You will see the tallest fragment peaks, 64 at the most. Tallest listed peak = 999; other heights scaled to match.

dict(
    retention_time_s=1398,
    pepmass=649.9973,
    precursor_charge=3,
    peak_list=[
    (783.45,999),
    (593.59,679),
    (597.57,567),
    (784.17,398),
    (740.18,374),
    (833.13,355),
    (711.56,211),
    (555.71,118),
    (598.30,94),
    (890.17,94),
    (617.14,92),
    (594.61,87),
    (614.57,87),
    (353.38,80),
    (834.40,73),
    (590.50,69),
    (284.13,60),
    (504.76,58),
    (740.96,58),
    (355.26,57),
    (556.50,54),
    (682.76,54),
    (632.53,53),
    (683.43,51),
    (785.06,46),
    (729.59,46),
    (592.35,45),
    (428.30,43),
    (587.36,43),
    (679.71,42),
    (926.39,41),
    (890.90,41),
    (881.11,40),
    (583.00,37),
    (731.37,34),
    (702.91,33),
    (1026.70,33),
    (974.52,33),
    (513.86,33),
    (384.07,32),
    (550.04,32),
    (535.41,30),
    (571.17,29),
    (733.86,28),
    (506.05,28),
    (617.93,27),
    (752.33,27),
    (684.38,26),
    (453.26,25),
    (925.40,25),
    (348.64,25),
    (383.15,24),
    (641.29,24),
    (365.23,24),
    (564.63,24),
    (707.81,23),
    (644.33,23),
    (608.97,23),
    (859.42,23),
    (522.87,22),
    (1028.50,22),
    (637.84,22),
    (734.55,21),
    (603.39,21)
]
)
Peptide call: VALVSGGGSGHEPAHGGFVGR 0.99
Elemental formula: C84H130N28O26
Monoisotopic mass: 1946.9711 Da
Mass error: -0.5 ppm
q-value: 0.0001
Order taken from the database: S9-H11, E12-H15, G17-R21
Interpreted peaks:
ion	m/z
y17++	783.45
y19+++	593.59
y16++	740.18
y18++	833.13
y15++	711.56
y18+++	555.71
y20+++	617.14
b3	284.13
y6	592.35
y10++	513.86
y5	535.41
b8	641.29

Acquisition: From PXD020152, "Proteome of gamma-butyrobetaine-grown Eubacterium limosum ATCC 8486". Sample origin: Eubacterium limosum. Conditions of this sample: strain: ATCC 8486; genome: CP019962.1; material: cells; treatment: gamma-butyrobetaine as growth substrate; dose: 50 mM; medium: defined anaerobic low salt medium. The protease used was trypsin. The spectra were recorded on Orbitrap Fusion. The fragment scans are low resolution (about ±0.5 m/z).